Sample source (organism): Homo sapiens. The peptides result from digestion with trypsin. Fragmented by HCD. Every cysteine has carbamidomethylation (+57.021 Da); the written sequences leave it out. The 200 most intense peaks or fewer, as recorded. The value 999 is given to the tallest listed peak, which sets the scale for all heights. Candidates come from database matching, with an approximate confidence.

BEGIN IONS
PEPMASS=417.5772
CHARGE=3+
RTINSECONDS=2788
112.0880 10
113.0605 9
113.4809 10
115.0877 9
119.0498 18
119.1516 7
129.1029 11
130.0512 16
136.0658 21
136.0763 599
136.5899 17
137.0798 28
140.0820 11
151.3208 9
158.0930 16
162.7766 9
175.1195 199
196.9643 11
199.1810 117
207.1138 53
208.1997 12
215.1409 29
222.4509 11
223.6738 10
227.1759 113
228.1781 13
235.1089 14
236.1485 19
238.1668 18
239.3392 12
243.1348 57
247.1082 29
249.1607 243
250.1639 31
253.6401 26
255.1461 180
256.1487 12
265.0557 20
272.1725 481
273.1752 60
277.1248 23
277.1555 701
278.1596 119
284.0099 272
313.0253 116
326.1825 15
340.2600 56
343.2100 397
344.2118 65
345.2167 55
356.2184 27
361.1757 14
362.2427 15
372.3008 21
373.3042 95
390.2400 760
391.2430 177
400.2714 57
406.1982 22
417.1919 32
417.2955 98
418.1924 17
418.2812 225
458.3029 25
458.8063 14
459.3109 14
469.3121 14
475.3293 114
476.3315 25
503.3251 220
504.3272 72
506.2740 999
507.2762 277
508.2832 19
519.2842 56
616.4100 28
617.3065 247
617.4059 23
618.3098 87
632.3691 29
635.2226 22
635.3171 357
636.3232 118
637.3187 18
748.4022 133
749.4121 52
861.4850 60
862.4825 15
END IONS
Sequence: IYLILEYAPR, probability 99%
PTMs: none | Molecular formula: C61H95N13O15 | Theoretical neutral mass: 1249.7071 Da | Precursor mass error: +2.2 ppm | Explained intensity: 84% | Backbone bonds with an ion: 8 of 9 | Observed mass: 1249.710 Da
Assignments: y1 175.1195, y2 272.1725, y2 2+ 136.5899, y3 343.2100, y4 506.2740, y4 2+ 253.6401, y5 635.3171, y6 748.4022, y7 861.4850, b2 277.1555, b3 390.2400, b4 503.3251, b5 616.4100, y1-NH3 158.0930, y2-NH3 255.1461, y3-NH3 326.1825, y5-H2O 617.3065, a2 249.1607, a3 362.2427, a4 475.3293, int. LI-CO 199.1810, int. YA-CO 207.1138, int. LE-CO 215.1409, int. LI 227.1759, int. YA 235.1089, int. LE 243.1348, int. LIL 340.2600, int. ILE 356.2184, int. LEY 406.1982, int. ILEY 519.2842, immonium R-NH3 112.0880, immonium Y 136.0763, immonium Y isotope 137.0798, int. LI isotope 228.1781, a2 isotope 250.1639, y2-NH3 isotope 256.1487, y2 isotope 273.1752, b2 isotope 278.1596, y3 isotope 344.2118, b3 isotope 391.2430, a4 isotope 476.3315, b4 isotope 504.3272, y4 isotope 507.2762, y4 2nd isotope 508.2832, y5-H2O isotope 618.3098, y5 isotope 636.3232, y6 isotope 749.4121, y7 isotope 862.4825